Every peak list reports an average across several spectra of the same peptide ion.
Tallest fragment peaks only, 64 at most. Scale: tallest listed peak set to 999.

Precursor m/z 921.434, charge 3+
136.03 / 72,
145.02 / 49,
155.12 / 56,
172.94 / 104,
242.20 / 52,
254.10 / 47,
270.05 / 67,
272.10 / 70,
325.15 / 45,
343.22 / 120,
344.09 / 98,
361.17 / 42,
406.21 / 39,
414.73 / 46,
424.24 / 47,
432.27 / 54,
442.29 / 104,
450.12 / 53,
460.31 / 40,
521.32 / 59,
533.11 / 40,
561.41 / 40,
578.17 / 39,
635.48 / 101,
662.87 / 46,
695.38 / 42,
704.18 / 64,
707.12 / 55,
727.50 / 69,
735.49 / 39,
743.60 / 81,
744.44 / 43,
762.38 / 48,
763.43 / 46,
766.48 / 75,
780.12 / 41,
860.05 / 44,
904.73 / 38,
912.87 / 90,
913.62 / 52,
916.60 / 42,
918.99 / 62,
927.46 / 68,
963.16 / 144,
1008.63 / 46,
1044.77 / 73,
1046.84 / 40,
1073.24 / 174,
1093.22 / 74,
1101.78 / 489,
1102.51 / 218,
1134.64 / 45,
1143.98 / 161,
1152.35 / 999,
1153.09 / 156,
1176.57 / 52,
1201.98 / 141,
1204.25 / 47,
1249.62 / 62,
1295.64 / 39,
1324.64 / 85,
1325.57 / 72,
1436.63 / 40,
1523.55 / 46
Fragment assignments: immonium Y 136.03; b2-18 155.12; b2 172.94; b4-18 343.22; b4 361.17; b5-18 442.29; b5 460.31; y4 521.32; y5 578.17; y6 635.48; y12^2 662.87; y14^2 762.38; y7 766.48; y17^2 927.46; y18^2 963.16; y9 1008.63; y19^2 1044.77; y20^2 1073.24; y21^2 1101.78; y22^2 1152.35; y23^2 1201.98; y11-18 1249.62; y25^2 1295.64; y12 1324.64; y12 isotope 1325.57
Top hit: ATSTVTGGYAQSDAQGQMNKMGGFNLK (0.99)
Mods: none
Chemical formula: C115H184N34O41S2
Matched intensity: 58%
Protein match: Outer membrane protein X (ompX, P0A917)
Residues: 24-50
Taxon: Escherichia coli

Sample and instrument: The sample under study is from Escherichia coli. The method of fragmentation was HCD. Fragment masses are of low resolution, good to about 0.5 m/z.